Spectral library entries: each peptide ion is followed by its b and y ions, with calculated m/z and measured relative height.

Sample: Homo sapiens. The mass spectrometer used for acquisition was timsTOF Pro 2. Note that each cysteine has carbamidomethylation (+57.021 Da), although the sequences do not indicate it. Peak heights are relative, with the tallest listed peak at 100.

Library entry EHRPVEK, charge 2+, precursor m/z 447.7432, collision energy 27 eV
BEGIN PEAKS
	267.109  53.66 "b2"
	375.224  80.47 "y3"
	423.210  100.00 "b3"
	619.331  51.22 "b5"
	628.378  60.99 "y5"
END PEAKS

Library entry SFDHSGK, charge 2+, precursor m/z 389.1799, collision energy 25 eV
BEGIN PEAKS
	291.166  50.00 "y3"
	350.135  20.59 "b3"
	428.225  86.28 "y4"
	487.194  44.12 "b4"
	543.252  100.00 "y5"
	574.226  45.09 "b5"
	631.247  54.88 "b6"
	690.321  9.80 "y6"
END PEAKS

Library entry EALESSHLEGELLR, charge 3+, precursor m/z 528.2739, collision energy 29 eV
BEGIN PEAKS
	288.203  73.24 "y2"
	401.287  14.09 "y3"
	483.772  100.00 "y8^2"
	527.288  91.55 "y9^2"
	530.246  87.30 "b5"
	530.330  33.81 "y4"
	570.804  59.13 "y10^2"
	587.351  35.21 "y5"
	635.325  45.07 "y11^2"
	691.867  61.96 "y12^2"
	716.394  71.83 "y6"
	727.386  52.10 "y13^2"
	829.478  68.99 "y7"
END PEAKS

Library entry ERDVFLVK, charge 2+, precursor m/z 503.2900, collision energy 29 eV
BEGIN PEAKS
	246.181  48.17 "y2"
	359.265  28.05 "y3"
	401.178  29.88 "b3"
	500.246  50.59 "b4"
	506.334  7.32 "y4"
	605.402  12.81 "y5"
	647.315  100.00 "b5"
	720.429  7.32 "y6"
	760.399  89.01 "b6"
	859.467  51.22 "b7"
END PEAKS

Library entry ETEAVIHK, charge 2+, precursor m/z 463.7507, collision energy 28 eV
BEGIN PEAKS
	284.172  100.00 "y2"
	397.256  55.86 "y3"
	496.324  28.56 "y4"
	567.361  79.20 "y5"
	696.404  68.85 "y6"
	797.452  42.85 "y7"
END PEAKS

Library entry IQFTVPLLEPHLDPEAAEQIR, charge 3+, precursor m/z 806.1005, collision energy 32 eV
BEGIN PEAKS
	242.150  54.83 "b2"
	288.203  53.76 "y2"
	389.218  74.17 "b3"
	457.241  30.10 "y8^2"
	490.266  44.09 "b4"
	589.334  40.87 "b5"
	686.387  40.87 "b6"
	687.378  35.47 "y6"
	688.352  45.17 "y12^2"
	799.471  26.88 "b7"
	809.415  64.50 "y14^2"
	912.555  23.66 "b8"
	913.474  48.39 "y8"
	914.484  100.00 "y16^2"
	964.018  55.91 "y17^2"
	1014.542  52.69 "y18^2"
	1088.076  63.43 "y19^2"
END PEAKS

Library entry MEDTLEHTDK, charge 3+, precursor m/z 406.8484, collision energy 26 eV
BEGIN PEAKS
	262.140  39.09 "y2"
	315.148  29.88 "y5^2"
	363.187  52.88 "y3"
	371.690  48.27 "y6^2"
	376.117  42.53 "b3"
	422.214  66.65 "y7^2"
	477.165  12.65 "b4"
	479.727  49.41 "y8^2"
	500.246  78.17 "y4"
	544.249  48.27 "y9^2"
	629.289  96.53 "y5"
	742.373  100.00 "y6"
	843.421  12.65 "y7"
END PEAKS

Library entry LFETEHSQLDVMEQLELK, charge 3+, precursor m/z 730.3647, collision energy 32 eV
BEGIN PEAKS
	261.160  60.25 "b2"
	389.239  48.19 "y3"
	390.202  50.59 "b3"
	445.736  66.26 "y7^2"
	486.725  44.58 "b8^2"
	491.250  45.78 "b4"
	495.270  16.87 "y8^2"
	502.324  47.00 "y4"
	543.267  67.48 "b9^2"
	552.784  68.65 "y9^2"
	600.780  54.20 "b10^2"
	609.326  42.16 "y10^2"
	630.382  62.65 "y5"
	650.314  68.65 "b11^2"
	673.355  73.49 "y11^2"
	757.352  56.64 "b6"
	759.425  36.13 "y6"
	780.356  100.00 "b13^2"
	785.401  68.65 "y13^2"
	849.922  34.94 "y14^2"
	890.465  65.04 "y7"
	900.446  79.54 "y15^2"
	900.927  57.81 "b15^2"
	964.967  89.16 "y16^2"
	965.449  27.71 "b16^2"
	972.442  12.05 "b8"
	989.534  61.43 "y8"
	1038.501  54.20 "y17^2"
	1085.526  26.51 "b9"
	1104.561  15.66 "y9"
	1200.553  32.52 "b10"
END PEAKS

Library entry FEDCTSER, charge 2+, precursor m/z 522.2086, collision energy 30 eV
BEGIN PEAKS
	391.194  38.21 "y3"
	392.145  58.45 "b3"
	492.241  100.00 "y4"
	652.272  13.49 "y5"
	767.299  70.80 "y6"
	896.341  51.71 "y7"
END PEAKS

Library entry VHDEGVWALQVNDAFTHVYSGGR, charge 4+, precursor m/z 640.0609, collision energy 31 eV
BEGIN PEAKS
	289.162  30.27 "y3"
	352.162  24.65 "b3"
	376.194  48.58 "y4"
	388.196  7.04 "y7^2"
	412.190  42.97 "b7^2"
	438.720  37.33 "y8^2"
	447.709  58.45 "b8^2"
	481.204  36.62 "b4"
	538.226  49.29 "b5"
	539.257  18.31 "y5"
	547.773  58.45 "y10^2"
	605.286  45.78 "y11^2"
	617.814  23.24 "b11^2"
	637.294  66.89 "b6"
	638.326  45.78 "y6"
	662.307  100.00 "y12^2"
	711.842  98.58 "y13^2"
	767.868  34.50 "b14^2"
	775.385  16.20 "y7"
	775.871  28.88 "y14^2"
	823.373  40.14 "b7"
	832.413  30.98 "y15^2"
	867.932  26.76 "y16^2"
	876.432  17.60 "y8"
	894.410  30.27 "b8"
	1007.495  30.27 "b9"
	1023.501  25.34 "y9"
	1135.553  34.50 "b10"
END PEAKS

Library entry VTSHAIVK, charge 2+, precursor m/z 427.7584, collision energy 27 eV
BEGIN PEAKS
	201.123  40.55 "b2"
	246.181  26.12 "y2"
	359.265  26.12 "y3"
	425.214  29.44 "b4"
	430.302  29.44 "y4"
	496.251  32.79 "b5"
	567.361  39.45 "y5"
	609.336  52.78 "b6"
	654.393  100.00 "y6"
	708.404  11.66 "b7"
	755.441  56.69 "y7"
END PEAKS

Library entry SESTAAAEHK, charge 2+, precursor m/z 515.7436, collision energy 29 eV
BEGIN PEAKS
	284.172  100.00 "y2"
	413.214  42.68 "y3"
	476.199  14.64 "b5"
	484.251  29.27 "y4"
	547.236  28.05 "b6"
	555.289  42.68 "y5"
	626.326  31.71 "y6"
	727.373  78.03 "y7"
	814.405  28.05 "y8"
END PEAKS

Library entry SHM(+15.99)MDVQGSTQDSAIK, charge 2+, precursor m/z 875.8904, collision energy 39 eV
BEGIN PEAKS
	260.197  82.37 "y2"
	372.134  54.88 "b3"
	418.266  82.37 "y4"
	503.174  88.23 "b4"
	533.293  100.00 "y5"
	618.201  43.14 "b5"
	661.352  19.60 "y6"
	717.269  80.37 "b6"
	762.399  25.49 "y7"
	845.328  41.19 "b7"
	906.453  47.07 "y9"
	1034.511  49.02 "y10"
	1133.580  82.37 "y11"
END PEAKS